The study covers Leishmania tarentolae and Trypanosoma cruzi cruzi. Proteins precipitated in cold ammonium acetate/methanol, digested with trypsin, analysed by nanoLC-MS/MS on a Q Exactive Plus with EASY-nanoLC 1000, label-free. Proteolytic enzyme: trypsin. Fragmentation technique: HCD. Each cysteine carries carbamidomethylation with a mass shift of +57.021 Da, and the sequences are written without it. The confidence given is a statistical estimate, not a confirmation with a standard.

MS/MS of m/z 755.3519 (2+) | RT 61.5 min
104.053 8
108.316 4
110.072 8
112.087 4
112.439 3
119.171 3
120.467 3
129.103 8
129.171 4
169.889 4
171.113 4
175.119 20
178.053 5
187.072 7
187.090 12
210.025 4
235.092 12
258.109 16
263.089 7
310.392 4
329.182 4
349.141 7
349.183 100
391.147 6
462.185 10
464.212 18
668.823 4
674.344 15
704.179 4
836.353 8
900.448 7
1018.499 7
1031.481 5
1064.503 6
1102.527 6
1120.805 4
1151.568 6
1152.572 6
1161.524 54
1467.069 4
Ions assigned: y1 +R (175.119) | y3 +SS (349.183) | y4 +N[Deamidated] (464.212) | y6 +PL (674.344) | b2 +MM (263.089) | b3 +Q (391.147) | b4 +A (462.185) | b7 +MSR (836.353) | b10 +PLN[Deamidated] (1161.524) | y8-NH3 (900.448) | y10-NH3 (1102.527) | a2 (235.092) | Imm-M (104.053) | Imm-R-NH3 (112.087)
Possible peptides: {"MMQAMSRPLN[Deamidated]SSR": "99%"}
Mods: deamidation on N10 | Molecular formula: C59H104N20O20S3 | Precursor error: -0.4 ppm | Share of listed intensity explained: 65% | Bond coverage: 7 of 12 | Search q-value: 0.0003 | Protein match: Enoyl-CoA hydratase/isomerase domain-containing protein (LtaPh_3633800, A0A640KUU3) | Taxon: Leishmania tarentolae | Neutral mass: 1508.689 Da | Residues the ladder does not order: M5-R7, P8-L9